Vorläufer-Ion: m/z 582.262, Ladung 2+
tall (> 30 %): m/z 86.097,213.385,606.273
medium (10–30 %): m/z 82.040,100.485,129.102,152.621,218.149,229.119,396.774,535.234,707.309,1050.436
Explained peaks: {"y2": 218.149, "y5": 535.234, "y6": 606.273, "y7": 707.309, "y10": 1050.436, "b2": 229.119, "y1-H2O": 129.102, "imm(L/I)": 86.097}
Peptide candidates:
  IDNNTASDDAK, 99%
Modifications: none
Matched intensity: 72%
Bond coverage: 6 of 10
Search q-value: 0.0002
Precursor neutral mass: 1162.509 Da
Order not shown by the fragments: S7-D9, A10-K11

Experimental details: In terms of species, the sample is from Maribacter sp. MAR_2009_72. The study asks how particle-associated Maribacter strains degrade laminarin without a canonical polysaccharide utilization locus. Maribacter sp. MAR_2009_72 was grown on limiting casamino acids alone or with added laminarin, glucose or galactose, in triplicate cultures, and whole-cell proteomes were compared. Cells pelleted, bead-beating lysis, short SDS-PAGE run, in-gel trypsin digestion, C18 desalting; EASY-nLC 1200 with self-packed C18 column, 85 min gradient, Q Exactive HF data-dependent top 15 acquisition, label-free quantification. Conditions of this sample: strain: MAR_2009_72 (DSM 29384); material: cells; medium: HaHa_100V with 0.3 g/L casamino acids; treatment: galactose; dose: 2 g/L; time: harvest at OD600 0.25. Digestion of the proteins employed trypsin. Recorded with HCD fragmentation (instrument: Q Exactive HF).